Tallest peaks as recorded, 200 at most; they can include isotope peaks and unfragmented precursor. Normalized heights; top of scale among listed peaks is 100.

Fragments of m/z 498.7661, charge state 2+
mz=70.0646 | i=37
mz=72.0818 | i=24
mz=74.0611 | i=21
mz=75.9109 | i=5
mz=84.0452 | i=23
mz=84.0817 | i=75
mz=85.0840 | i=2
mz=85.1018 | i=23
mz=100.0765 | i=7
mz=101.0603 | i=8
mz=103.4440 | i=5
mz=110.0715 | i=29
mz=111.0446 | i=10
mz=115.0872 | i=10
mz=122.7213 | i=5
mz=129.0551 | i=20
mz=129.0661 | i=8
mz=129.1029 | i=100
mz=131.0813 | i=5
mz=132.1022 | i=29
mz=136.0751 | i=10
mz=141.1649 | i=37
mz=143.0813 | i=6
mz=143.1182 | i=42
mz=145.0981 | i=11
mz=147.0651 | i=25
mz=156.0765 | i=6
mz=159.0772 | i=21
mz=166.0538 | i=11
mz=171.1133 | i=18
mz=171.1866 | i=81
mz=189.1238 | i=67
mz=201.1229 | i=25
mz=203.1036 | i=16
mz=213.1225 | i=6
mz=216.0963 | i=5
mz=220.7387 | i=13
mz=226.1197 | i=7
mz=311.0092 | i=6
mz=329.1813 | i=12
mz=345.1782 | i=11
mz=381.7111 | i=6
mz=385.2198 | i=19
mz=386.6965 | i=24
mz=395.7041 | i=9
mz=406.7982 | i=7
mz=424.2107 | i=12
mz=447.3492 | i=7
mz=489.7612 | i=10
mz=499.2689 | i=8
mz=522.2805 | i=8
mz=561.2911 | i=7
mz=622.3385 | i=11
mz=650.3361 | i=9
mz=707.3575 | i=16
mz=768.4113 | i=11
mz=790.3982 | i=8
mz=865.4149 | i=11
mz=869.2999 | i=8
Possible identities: {"EVRHGAGTGL": "secure, 99%"}
Error: +2.8 ppm
Intensity explained: 36%
Backbone bonds with an ion: 7 of 9
Observed mass: 995.518 Da
Residues whose order the peaks leave open: E1-V2, G5-A6
Matched peaks: y2 = 189.1238; y1 = 132.1022; immonium H = 110.0715; a2 = 201.1229; immonium V = 72.0818; immonium E-H2O = 84.0452; immonium T = 74.0611; b3 = 385.2198; y2-H2O = 171.1133; b7 = 707.3575; b9-H2O²⁺ = 424.2107; y4-H2O = 329.1813; b7-H2O²⁺ = 345.1782; y8 = 768.4113; a6 = 622.3385; precursor-H2O²⁺ = 489.7612; b8-H2O²⁺ = 395.7041; b6 = 650.3361; b4 = 522.2805; b8-H2O = 790.3982; b5-H2O = 561.2911; internal-GTG = 216.0963

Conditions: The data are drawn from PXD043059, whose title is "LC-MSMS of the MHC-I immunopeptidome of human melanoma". The sample was obtained from Homo sapiens. Sample details: extract: MHC class I immunoprecipitated peptides. Which protease was used? None; the peptides were measured undigested. Acquired on orbitrap.